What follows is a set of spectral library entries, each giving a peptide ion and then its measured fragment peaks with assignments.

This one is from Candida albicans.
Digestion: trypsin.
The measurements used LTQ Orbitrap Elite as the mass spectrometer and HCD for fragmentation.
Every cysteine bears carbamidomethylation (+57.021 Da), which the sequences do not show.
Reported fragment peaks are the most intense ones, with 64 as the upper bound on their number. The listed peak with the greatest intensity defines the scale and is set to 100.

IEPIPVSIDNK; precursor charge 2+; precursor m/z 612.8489
peak 101.07 7
peak 102.06 12 Imm-E
peak 104.05 6
peak 110.07 7
peak 120.08 30
peak 129.10 33 y1-H2O
peak 130.09 9 y1-NH3
peak 136.08 22
peak 141.07 6
peak 147.11 15 y1
peak 159.08 16
peak 159.09 6
peak 159.11 7
peak 169.10 5
peak 169.13 15
peak 175.12 26
peak 183.12 5
peak 183.15 98
peak 186.12 12
peak 187.07 16
peak 187.11 8
peak 197.13 16
peak 201.12 15
peak 202.08 6
peak 203.12 7
peak 211.15 42
peak 215.11 6
peak 215.14 46 a2
peak 216.10 7
peak 226.12 6
peak 228.14 6
peak 229.12 5
peak 230.11 5
peak 240.14 6
peak 243.14 38 b2
peak 244.14 6
peak 247.11 8
peak 249.16 5
peak 261.16 23 y2
peak 263.10 7
peak 265.12 6
peak 266.15 5 internal PVS-H2O
peak 284.16 11 internal PVS
peak 288.20 5
peak 294.18 7
peak 302.10 10
peak 324.23 11
peak 340.19 7 b3
peak 376.18 9 y3
peak 386.72 24 y7^2+
peak 387.22 9
peak 489.27 5 y4
peak 512.28 16 internal PVSID
peak 522.28 11
peak 558.37 5
peak 576.30 26 y5
peak 594.40 5
peak 615.31 16
peak 675.36 10
peak 755.40 8 y7-NH3
peak 772.42 100 y7
peak 799.51 5
peak 809.39 7
peak 982.56 22 y9
Confidence in the match: firm

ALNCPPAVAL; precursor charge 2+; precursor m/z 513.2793
peak 102.06 8
peak 110.07 4
peak 120.08 95
peak 129.07 9
peak 129.10 6
peak 130.09 4
peak 132.08 14
peak 132.10 100 y1
peak 136.08 14
peak 141.10 5
peak 143.12 11
peak 147.11 5
peak 157.13 41 a2
peak 158.09 5
peak 169.10 14
peak 171.11 13
peak 173.13 10
peak 175.12 24
peak 185.13 19 b2
peak 185.17 5
peak 195.11 6
peak 197.13 18
peak 201.12 7
peak 203.14 69 y2
peak 212.14 7
peak 215.14 53
peak 217.10 5
peak 235.11 7
peak 243.14 5
peak 263.10 11
peak 266.15 30 internal PPA
peak 268.17 9 internal PAV
peak 271.18 4 a3
peak 275.08 7
peak 278.63 4
peak 283.18 6
peak 288.20 6
peak 299.17 14 b3
peak 316.20 12
peak 327.16 6
peak 337.19 6
peak 337.22 16
peak 339.20 5 internal PAVA
peak 350.14 5
peak 359.24 13
peak 365.22 34 internal PPAV
peak 408.26 4
peak 426.19 9 internal CPPA
peak 436.26 19 internal PPAVA
peak 459.21 12 b4
peak 522.31 37
peak 540.23 5
peak 549.34 6
peak 556.26 14 b5
peak 567.35 15 y6
peak 610.38 7
peak 637.33 28
peak 681.41 5
peak 696.35 6 a7
peak 707.32 8 b7-NH3
peak 724.35 38 b7
peak 784.40 38
peak 795.42 6 a8
peak 823.42 9 b8
Confidence in the match: firm

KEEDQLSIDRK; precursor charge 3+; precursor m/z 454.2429
peak 101.07 14 Imm-Q
peak 102.06 11 Imm-E
peak 110.07 11
peak 120.08 20
peak 127.09 11
peak 129.07 6
peak 129.10 55 y1-H2O
peak 130.07 5
peak 130.09 12 y1-NH3
peak 133.06 5
peak 136.08 10
peak 145.06 4
peak 147.11 15 y1
peak 152.11 6 y2^2+
peak 173.13 57 internal LS-CO
peak 175.12 22
peak 187.14 8
peak 195.11 8
peak 197.13 10
peak 201.12 11 internal LS
peak 213.12 4
peak 215.14 7
peak 217.08 7
peak 234.15 6
peak 240.14 11 b2-H2O
peak 241.08 5
peak 241.12 5 b2-NH3
peak 244.09 8 internal DQ
peak 286.19 7 y2-NH3
peak 290.15 11
peak 303.22 27 y2
peak 309.68 7 y5^2+
peak 351.17 6
peak 356.11 5
peak 369.18 5 b3-H2O
peak 373.14 7 internal EDQ
peak 387.19 10 b3
peak 401.22 7 y3-NH3
peak 403.23 16
peak 418.24 32 y3
peak 421.74 6 y7-NH3^2+
peak 456.21 8
peak 472.25 6 internal SIDR
peak 484.21 6 b4-H2O
peak 485.19 9 b4-NH3
peak 490.26 39
peak 502.22 23 b4
peak 519.24 33
peak 531.33 41 y4
peak 580.29 9
peak 595.24 7
peak 600.35 7 y5-H2O
peak 601.34 9 y5-NH3
peak 603.35 5
peak 612.26 8 b5-H2O
peak 613.25 20 b5-NH3
peak 618.36 100 y5
peak 623.29 13
peak 630.28 21 b5
peak 697.33 7
peak 709.33 24
peak 731.45 14 y6
peak 743.36 6 b6
peak 795.36 4
Confidence in the match: firm

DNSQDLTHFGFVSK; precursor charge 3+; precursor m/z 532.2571
peak 102.06 7
peak 105.07 6
peak 110.07 21 Imm-H
peak 120.08 40 Imm-F
peak 129.07 10
peak 129.10 27 y1-H2O
peak 130.07 9
peak 130.09 17 y1-NH3
peak 132.08 12
peak 136.08 9
peak 143.05 6
peak 143.12 5
peak 147.11 23 y1
peak 159.08 7
peak 171.11 16
peak 173.13 6
peak 175.12 16
peak 185.06 19
peak 187.09 8
peak 187.15 7
peak 195.04 10
peak 199.18 7
peak 201.12 11
peak 202.08 7 a2
peak 212.07 7 b2-H2O
peak 213.05 8 b2-NH3
peak 215.14 5
peak 216.11 11
peak 216.14 6 y2-H2O
peak 229.16 7
peak 230.08 11 b2
peak 234.15 22 y2
peak 239.18 8
peak 240.10 7
peak 244.11 7
peak 272.16 7
peak 284.20 41
peak 290.15 7
peak 299.10 6 b3-H2O
peak 331.13 5 internal SQD
peak 336.18 12
peak 369.29 7
peak 402.25 15
peak 411.22 7 y7^2+
peak 461.75 6 y8^2+
peak 534.27 10
peak 534.78 5
peak 537.31 9 y5
peak 544.35 6
peak 574.30 5
peak 575.80 7 y10^2+
peak 576.31 6
peak 618.31 8
peak 631.31 6 y11-NH3^2+
peak 671.35 100
peak 684.38 12 y6
peak 696.36 11
peak 784.44 6
peak 795.43 7
peak 804.51 5
peak 818.43 12
peak 821.44 6 y7
peak 922.48 6 y8
peak 954.55 6
Confidence in the match: firm

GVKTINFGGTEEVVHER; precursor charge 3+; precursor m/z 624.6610
peak 101.07 5
peak 102.05 9 Imm-E
peak 104.05 13
peak 110.07 9 Imm-H
peak 120.08 21 Imm-F
peak 129.10 10 a2
peak 130.09 4
peak 136.08 22
peak 141.10 8
peak 147.11 9
peak 169.10 9
peak 175.12 20 y1
peak 181.10 4
peak 183.11 29
peak 185.09 6
peak 186.12 14
peak 187.14 8
peak 197.13 4
peak 201.12 8
peak 213.09 5
peak 215.10 5
peak 215.14 4
peak 221.12 4 y3^2+
peak 228.14 7
peak 234.12 4
peak 268.17 9 b3-NH3
peak 268.20 23
peak 270.11 4
peak 271.18 4
peak 292.13 6
peak 296.20 30
peak 303.18 5
peak 304.16 5 y2
peak 325.15 4
peak 329.18 4 internal TIN
peak 333.19 4
peak 339.13 4
peak 343.16 4
peak 412.72 22
peak 440.24 7
peak 441.22 13 y3
peak 478.24 7
peak 540.29 14 y4
peak 543.34 4
peak 566.29 5
peak 603.31 4
peak 613.37 5 b6
peak 616.35 7
peak 626.33 100
peak 639.36 9 y5
peak 679.39 13
peak 727.39 8
peak 729.43 5
peak 745.39 4
peak 768.40 11 y6
peak 794.41 6
peak 807.43 4
peak 824.44 69
peak 830.43 4
peak 860.47 3
peak 897.45 7 y7
peak 955.48 8
peak 1055.52 4 y9
peak 1112.54 7 y10
Confidence in the match: firm